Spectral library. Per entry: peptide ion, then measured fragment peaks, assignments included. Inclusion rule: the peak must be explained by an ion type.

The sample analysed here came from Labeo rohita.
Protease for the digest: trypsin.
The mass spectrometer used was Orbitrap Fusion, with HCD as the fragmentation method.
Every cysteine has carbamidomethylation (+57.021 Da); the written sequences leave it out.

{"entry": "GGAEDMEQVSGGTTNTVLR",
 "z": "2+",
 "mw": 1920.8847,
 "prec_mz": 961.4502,
 "mz_values": [175.117, 288.199, 412.142, 430.155, 544.280, 561.192, 703.410, 818.296, 861.478, 917.354, 918.490, 1005.521, 1104.586, 1215.601, 1232.648, 1361.685],
 "intensity_values": [12, 7, 7, 7, 8, 7, 8, 8, 8, 15, 37, 100, 37, 7, 23, 21],
 "ion": ["y1", "y2", "b5-H2O", "b5", "y11-NH3^2+", "b6", "y6", "b8", "y8", "b9", "y9", "y10", "y11", "y12-NH3", "y12", "y13"]}
Match confidence: 99%

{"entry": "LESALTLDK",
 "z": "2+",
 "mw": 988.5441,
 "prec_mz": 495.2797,
 "mz_values": [102.054, 129.101, 130.085, 147.111, 159.075, 199.070, 201.122, 215.137, 217.078, 229.116, 243.132, 262.137, 322.185, 330.166, 373.205, 375.221, 476.268, 589.350, 660.387, 729.401, 747.419, 858.454, 876.460],
 "intensity_values": [13, 26, 11, 21, 6, 4, 22, 100, 4, 6, 45, 22, 17, 8, 16, 19, 32, 15, 12, 7, 88, 10, 32],
 "ion": ["imm E", "y1-H2O", "y1-NH3", "y1", "int(SA)", "int(ES-H2O)", "int(LD-CO)", "a2", "int(ES)", "int(LD)", "b2", "y2", "y6-NH3^2+", "b3", "int(SALT)", "y3", "y4", "y5", "y6", "y7-H2O", "y7", "y8-H2O", "y8"]}
Match confidence: 99%

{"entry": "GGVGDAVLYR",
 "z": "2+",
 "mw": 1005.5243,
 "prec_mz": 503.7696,
 "mz_values": [136.074, 175.117, 214.117, 244.090, 271.136, 272.121, 321.151, 338.180, 343.159, 368.152, 434.239, 451.261, 550.329, 621.366, 736.394, 793.412],
 "intensity_values": [14, 20, 6, 3, 3, 3, 3, 9, 6, 4, 3, 22, 19, 44, 24, 100],
 "ion": ["imm Y", "y1", "b3", "int(GDA)", "b4", "int(VGD)", "y2-NH3", "y2", "int(VGDA)", "b5-H2O", "y3-NH3", "y3", "y4", "y5", "y6", "y7"]}
Match confidence: 99%

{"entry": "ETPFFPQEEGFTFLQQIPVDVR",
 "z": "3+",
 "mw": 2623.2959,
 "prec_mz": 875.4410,
 "mz_values": [101.070, 120.079, 175.117, 217.131, 226.117, 242.147, 245.126, 257.123, 274.185, 293.168, 310.137, 312.151, 355.156, 373.181, 389.212, 392.192, 447.222, 457.204, 475.219, 484.200, 502.229, 568.304, 585.330, 604.271, 622.280, 698.413, 826.470, 937.500, 954.530, 1067.611, 1105.476, 1162.497, 1163.502, 1214.669, 1315.737],
 "intensity_values": [5, 39, 11, 15, 6, 8, 18, 9, 61, 7, 6, 5, 9, 4, 9, 10, 4, 10, 10, 7, 4, 4, 100, 11, 12, 34, 27, 8, 28, 11, 4, 7, 8, 4, 5],
 "ion": ["imm Q", "imm F", "y1", "int(PF-CO)", "int(PQ)", "int(LQ)", "int(PF)", "int(QQ)", "y2", "y5^2+", "b3-H2O", "int(PVD)", "int(PQE)", "int(FPQ)", "y3", "int(PFF)", "a4", "b4-H2O", "b4", "int(PQEE)", "int(FPQE)", "y5-NH3", "y5", "b5-H2O", "b5", "y6", "y7", "y8-NH3", "y8", "y9", "b9", "b10", "b10 M+1", "y10", "y11"]}
Match confidence: 99%